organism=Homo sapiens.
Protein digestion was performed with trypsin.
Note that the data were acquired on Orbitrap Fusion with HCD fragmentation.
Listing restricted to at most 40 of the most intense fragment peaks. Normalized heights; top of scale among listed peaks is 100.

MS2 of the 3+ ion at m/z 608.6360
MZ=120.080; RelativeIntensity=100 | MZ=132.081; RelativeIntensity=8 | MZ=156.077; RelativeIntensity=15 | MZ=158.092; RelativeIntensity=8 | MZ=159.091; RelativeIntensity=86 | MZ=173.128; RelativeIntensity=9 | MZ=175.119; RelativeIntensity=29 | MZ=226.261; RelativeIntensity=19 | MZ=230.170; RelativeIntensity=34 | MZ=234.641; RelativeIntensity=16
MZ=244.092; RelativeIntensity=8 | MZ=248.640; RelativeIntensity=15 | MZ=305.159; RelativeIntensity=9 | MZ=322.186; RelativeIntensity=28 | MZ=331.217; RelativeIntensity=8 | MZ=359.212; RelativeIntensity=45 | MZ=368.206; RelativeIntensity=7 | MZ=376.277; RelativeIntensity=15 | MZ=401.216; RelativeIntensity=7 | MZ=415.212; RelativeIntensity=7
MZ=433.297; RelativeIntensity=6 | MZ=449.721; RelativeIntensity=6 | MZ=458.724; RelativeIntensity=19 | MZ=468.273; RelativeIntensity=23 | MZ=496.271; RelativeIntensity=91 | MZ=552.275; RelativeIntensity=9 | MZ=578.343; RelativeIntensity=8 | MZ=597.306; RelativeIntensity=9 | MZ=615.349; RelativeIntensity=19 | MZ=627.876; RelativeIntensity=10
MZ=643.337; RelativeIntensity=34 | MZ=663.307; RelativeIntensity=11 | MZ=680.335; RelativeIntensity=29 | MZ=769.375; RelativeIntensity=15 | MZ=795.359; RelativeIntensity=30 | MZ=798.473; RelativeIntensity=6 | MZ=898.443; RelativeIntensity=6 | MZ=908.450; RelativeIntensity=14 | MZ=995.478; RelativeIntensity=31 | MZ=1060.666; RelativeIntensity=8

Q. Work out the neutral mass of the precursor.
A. Take the m/z, subtract 1.00728, multiply what remains by 3, and you get 1822.886 Da.

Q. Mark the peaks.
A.
y1 +R 175.119
y2 +F 322.186
y4 +TE 552.275
y5 +Q 680.335
y6 +D 795.359
y7 +I 908.450
y8 +S 995.478
b1 +[TMT6plex]-E 359.212
b2 +H 496.271
b2++ 248.640
b3 +F 643.337
b4++ +W 415.212
b5++ +S 458.724
y1-NH3 158.092
y2-NH3 305.159
y5-NH3 663.307
b5-H2O 898.443
b5-H2O++ 449.721
a1 331.217
a2 468.273
a3 615.349
DQ internal 244.092
imm F 120.080
imm W 159.091
intact tag 230.170

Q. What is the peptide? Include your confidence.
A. [TMT6plex]-EHFWSIDQTEFR - 0.99

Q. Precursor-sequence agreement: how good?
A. m/z calculated: 608.6353. Resulting error: +1.1 ppm.